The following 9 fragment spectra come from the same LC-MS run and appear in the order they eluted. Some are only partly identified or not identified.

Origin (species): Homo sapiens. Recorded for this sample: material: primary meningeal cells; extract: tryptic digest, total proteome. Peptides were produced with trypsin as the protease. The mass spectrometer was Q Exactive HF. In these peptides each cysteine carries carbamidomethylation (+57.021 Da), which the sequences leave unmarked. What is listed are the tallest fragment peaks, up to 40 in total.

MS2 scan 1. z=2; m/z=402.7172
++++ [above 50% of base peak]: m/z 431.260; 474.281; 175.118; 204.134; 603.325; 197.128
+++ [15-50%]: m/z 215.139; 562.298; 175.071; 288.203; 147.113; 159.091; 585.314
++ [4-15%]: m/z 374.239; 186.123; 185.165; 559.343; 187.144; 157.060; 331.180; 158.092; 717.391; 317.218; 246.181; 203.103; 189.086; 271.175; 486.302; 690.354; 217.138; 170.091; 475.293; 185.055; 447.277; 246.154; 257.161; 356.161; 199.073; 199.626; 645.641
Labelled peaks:
y1: 147.113
y2-H2O: 186.123
y2: 204.134
a2: 215.139
y3: 317.218
b3-H2O: 356.161
y4: 374.239
y5: 431.260
y6: 562.298
Leading candidate: ELMGGIGK
Confidence: high, 98%

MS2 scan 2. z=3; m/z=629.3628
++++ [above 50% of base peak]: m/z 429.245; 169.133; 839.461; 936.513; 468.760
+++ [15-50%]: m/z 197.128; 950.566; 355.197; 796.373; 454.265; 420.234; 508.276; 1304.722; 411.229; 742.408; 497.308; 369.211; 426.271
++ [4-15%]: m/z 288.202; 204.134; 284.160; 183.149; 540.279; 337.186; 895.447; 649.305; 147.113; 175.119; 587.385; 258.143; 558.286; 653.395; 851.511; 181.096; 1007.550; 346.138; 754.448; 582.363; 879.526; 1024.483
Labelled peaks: no assignments
Leading candidate: no reliable match

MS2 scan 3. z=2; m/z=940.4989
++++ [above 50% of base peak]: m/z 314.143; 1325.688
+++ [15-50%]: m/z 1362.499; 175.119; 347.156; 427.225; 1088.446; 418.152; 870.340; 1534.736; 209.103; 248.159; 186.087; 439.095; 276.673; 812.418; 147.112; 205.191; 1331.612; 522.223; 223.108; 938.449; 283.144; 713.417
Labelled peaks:
y1: 147.112
b2: 186.087
internal-AH: 209.103
y2: 248.159
b3: 314.143
b4: 427.225
y7: 812.418
y12: 1325.688
Leading candidate: NAQLQSLELAHADQLTK
Confidence: fairly high, 90%

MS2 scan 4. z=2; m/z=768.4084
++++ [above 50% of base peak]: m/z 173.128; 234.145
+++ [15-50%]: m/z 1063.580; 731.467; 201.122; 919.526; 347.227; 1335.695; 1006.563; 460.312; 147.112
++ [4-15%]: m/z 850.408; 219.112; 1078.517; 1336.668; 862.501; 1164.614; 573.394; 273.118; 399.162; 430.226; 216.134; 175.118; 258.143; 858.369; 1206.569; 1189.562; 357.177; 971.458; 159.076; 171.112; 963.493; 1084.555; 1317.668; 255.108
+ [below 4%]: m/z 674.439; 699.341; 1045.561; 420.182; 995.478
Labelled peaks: no assignments
Leading candidate: no confident match

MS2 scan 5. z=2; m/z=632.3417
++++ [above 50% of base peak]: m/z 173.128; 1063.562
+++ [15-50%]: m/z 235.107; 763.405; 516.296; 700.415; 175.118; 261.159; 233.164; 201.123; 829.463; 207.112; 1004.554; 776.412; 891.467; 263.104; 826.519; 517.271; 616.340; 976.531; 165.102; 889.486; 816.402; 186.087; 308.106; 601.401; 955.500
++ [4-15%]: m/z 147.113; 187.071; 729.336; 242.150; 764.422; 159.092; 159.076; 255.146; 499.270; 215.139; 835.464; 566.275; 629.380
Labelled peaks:
a2: 173.128
y1: 175.118
b2: 201.123
internal-SF-CO: 207.112
internal-SF: 235.107
y4-NH3: 499.270
y4: 516.296
y5: 629.380
y6: 700.415
y7: 829.463
y8: 976.531
y9: 1063.562
Leading candidate: TVSFEALPIMR
Confidence: high, 99%

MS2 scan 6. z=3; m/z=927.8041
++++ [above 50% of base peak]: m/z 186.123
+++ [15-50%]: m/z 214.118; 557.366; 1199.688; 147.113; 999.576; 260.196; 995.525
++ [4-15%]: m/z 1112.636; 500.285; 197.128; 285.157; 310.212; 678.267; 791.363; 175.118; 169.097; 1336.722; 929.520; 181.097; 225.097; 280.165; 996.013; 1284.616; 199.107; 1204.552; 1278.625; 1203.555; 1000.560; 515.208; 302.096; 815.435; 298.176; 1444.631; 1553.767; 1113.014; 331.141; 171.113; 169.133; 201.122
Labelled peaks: no assignments
Leading candidate: none found

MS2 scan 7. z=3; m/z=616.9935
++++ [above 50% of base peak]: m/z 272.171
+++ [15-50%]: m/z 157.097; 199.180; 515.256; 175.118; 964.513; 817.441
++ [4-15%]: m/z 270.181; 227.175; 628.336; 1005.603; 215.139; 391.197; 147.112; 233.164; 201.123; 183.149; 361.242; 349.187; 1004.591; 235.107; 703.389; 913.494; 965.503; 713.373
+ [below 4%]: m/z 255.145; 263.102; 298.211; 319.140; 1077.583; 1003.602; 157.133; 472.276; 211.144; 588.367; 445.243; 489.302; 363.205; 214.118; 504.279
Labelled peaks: no assignments
Leading candidate: no peptide assigned

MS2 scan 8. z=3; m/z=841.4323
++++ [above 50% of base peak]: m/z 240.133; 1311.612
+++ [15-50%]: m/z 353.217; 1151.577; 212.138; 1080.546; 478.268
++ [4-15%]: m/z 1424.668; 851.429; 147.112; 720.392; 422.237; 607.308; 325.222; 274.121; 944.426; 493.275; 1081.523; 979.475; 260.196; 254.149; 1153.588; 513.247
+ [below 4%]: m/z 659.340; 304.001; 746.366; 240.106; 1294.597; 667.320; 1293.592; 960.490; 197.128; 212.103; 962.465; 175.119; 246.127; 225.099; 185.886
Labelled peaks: no assignments
Leading candidate: none found

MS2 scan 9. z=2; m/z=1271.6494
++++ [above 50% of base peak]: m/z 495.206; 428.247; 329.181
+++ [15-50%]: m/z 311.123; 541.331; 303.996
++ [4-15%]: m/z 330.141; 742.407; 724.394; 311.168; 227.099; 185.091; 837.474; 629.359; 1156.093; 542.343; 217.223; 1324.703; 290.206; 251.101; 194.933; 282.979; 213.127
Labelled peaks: no assignments
Leading candidate: unidentified